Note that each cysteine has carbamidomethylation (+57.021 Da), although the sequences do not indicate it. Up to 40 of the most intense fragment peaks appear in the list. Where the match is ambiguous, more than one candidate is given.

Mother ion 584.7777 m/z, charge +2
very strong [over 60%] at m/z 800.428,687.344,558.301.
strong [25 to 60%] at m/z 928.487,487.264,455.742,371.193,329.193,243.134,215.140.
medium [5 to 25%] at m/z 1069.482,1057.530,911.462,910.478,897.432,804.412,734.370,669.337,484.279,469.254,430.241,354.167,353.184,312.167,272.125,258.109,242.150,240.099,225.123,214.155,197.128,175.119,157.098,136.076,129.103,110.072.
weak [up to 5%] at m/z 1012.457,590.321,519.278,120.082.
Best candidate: VGDYGSASGLDK (0.90)
Theoretical neutral mass: 1167.5408 Da | Share of listed intensity explained: 11% | Backbone bonds with an ion: 6 of 11 | Protein match: Cathepsin Z (ctsz, Q5XJD4) | Residues: 182-193 | Measured neutral mass: 1167.541 Da | Order taken from the database: G5-S6, S8-K12
Assigned peaks: 129.103: a2+, 136.076: Imm-Y, 157.098: b2+, 272.125: b3+, 519.278: y5+, 590.321: y6+, 734.370: y8+, 897.432: y9+, 1012.457: y10+, 1069.482: y11+

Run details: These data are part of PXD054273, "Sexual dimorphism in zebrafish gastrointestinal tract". Organism(s): Danio rerio. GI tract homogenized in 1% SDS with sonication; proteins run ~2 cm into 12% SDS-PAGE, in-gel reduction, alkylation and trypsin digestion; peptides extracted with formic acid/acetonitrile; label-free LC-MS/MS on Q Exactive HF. Recorded for this sample: material: gastrointestinal tract. The proteins had been digested by trypsin. Acquired on Q Exactive HF with HCD.